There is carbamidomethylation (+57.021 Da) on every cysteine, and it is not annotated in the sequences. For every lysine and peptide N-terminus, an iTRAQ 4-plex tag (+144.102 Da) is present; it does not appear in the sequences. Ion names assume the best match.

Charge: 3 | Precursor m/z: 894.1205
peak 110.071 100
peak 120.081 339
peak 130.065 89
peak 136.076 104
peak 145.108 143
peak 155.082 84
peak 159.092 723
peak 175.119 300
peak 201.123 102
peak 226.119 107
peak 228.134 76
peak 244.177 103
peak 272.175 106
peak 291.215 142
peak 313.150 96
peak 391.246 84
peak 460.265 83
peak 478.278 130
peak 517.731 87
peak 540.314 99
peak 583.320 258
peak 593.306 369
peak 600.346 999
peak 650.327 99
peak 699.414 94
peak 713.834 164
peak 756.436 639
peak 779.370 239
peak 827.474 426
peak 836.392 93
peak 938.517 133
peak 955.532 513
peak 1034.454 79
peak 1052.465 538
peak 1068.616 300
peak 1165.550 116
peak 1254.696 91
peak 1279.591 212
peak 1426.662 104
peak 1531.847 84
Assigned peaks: y1 = 175.12 | y6 = 600.35 | y7 = 699.41 | y8 = 756.44 | y9 = 827.47 | y10 = 955.53 | y11 = 1068.62 | y12 = 1254.70 | b1 = 244.18 | b2 = 391.25 | b3 = 478.28 | b4 = 593.31 | b5 = 650.33 | b6 = 779.37 | b7 = 836.39 | b9 = 1052.47 | b10 = 1165.55 | b11 = 1279.59 | b12 = 1426.66 | y6-NH3 = 583.32 | b3-H2O = 460.27 | b9-H2O = 1034.45 | int(PG) = 155.08 | int(SL) = 201.12 | int(PGA) = 226.12 | int(IN) = 228.13 | int(PGAS) = 313.15 | imm(F) = 120.08 | imm(W) = 159.09 | tag ion = 145.11
First choice: VFSN[Deamidated]GEGTDINFWIQAGVPGASLR [99%]
Elemental formula: C118[13C]3H182N31[15N]O37
Calculated mass: 2679.3415 Da
Precursor error: -0.7 ppm
Share of listed intensity explained: 87%
Cleavages seen: 18 of 23
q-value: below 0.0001
Species: Mus musculus
Order taken from the database: T8-D9, P19-L23

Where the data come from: Sample origin: Mus musculus. Sample conditions: material: sperm; itraq mix: Cmtm4 knockout and wild type. The protease used was trypsin. Instrument = Q Exactive.